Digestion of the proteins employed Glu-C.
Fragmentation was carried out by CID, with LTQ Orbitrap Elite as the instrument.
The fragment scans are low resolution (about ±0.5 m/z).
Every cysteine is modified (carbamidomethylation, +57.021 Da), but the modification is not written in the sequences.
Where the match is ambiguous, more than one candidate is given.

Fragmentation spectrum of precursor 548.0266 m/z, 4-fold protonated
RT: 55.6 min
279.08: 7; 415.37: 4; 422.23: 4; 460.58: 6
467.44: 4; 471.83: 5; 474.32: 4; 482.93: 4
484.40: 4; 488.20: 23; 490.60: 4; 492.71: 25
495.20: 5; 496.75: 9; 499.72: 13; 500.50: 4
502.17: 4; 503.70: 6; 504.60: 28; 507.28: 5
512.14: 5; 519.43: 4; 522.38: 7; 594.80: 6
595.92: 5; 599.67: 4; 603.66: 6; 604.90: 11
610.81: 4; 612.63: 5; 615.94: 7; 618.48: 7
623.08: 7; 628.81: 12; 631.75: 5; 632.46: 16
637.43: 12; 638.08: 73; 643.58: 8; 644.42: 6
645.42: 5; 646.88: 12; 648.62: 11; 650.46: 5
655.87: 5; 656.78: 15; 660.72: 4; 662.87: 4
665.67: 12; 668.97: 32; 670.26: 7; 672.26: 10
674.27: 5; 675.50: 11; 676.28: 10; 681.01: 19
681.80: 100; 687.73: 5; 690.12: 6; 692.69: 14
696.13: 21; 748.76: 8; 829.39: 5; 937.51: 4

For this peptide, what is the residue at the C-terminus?
Glutamate [E].

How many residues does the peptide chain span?
Residues: 19.

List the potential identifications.
NACRAAGKYLTKGKEYVME
Conf.: confident, 99%
Other possibilities: -

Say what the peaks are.
y2	279.08
b9-NH3²⁺ or b9-H2O²⁺	488.20
b9²⁺	496.75
b4	502.17
b16³⁺	604.90
b17³⁺	638.08
y17³⁺	668.97
y5	670.26
y11²⁺	681.01
b18³⁺	681.80
y18³⁺	692.69
b8	829.39

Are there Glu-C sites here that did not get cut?
It contains 1, located after E15.